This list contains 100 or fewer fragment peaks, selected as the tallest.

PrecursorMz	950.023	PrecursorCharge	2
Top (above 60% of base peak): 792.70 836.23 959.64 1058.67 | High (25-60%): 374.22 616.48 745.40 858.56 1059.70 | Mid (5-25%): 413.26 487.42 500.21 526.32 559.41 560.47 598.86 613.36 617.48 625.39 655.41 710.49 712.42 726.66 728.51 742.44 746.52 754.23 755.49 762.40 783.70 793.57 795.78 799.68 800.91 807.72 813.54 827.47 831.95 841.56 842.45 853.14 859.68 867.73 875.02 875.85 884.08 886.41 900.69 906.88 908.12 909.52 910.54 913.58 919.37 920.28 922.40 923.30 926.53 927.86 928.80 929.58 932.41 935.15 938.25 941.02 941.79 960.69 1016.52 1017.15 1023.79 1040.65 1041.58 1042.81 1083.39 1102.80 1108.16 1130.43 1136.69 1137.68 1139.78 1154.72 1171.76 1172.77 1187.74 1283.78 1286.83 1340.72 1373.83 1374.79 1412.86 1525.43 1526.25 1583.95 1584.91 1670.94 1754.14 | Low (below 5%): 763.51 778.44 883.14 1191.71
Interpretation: DISPISDIVTLEELNLK
Est. probability: 99%
Alternative assignments: -
Modified residues: none | Calculated mass: 1898.0248 Da | Intensity explained: 60% | From protein: Leucine-rich repeat protein (LRRP), putative (TB927.1.5030, Q4GY77) | Order not shown by the fragments: D1-I2, N15-K17
Explained peaks: [(792.70, "y14^2"), (836.23, "y15^2"), (1058.67, "y9"), (959.64, "y8"), (745.40, "y6"), (616.48, "y5"), (858.56, "y7"), (1059.70, "y9 iso1"), (374.22, "y3"), (487.42, "y4"), (1373.83, "y12"), (1041.58, "b10"), (1171.76, "y10"), (841.56, "b8 or y7-NH3"), (1136.69, "b11-H2O"), (746.52, "y6 iso1"), (960.69, "y8 iso1"), (1286.83, "y11"), (1374.79, "y12 iso1"), (617.48, "y5 iso1"), (1154.72, "b11"), (1583.95, "y14"), (813.54, "a8"), (526.32, "b5"), (941.02, "prec-H2O^2"), (1040.65, "y9-H2O"), (859.68, "y7 iso1"), (613.36, "b6"), (1670.94, "y15"), (1283.78, "b12"), (1584.91, "y14 iso1"), (413.26, "b4"), (728.51, "b7 or y6-NH3"), (710.49, "b7-H2O"), (1172.77, "y10 iso1"), (1412.86, "b13")]

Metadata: The material is from Trypanosoma brucei brucei TREU927. Sample conditions: strain: TREU927; material: affinity-purified mitoribosomal small subunit assembly intermediate. Digested with trypsin. Instrument used: LTQ Orbitrap Elite. MS2 resolution: low (0.5 m/z tolerance).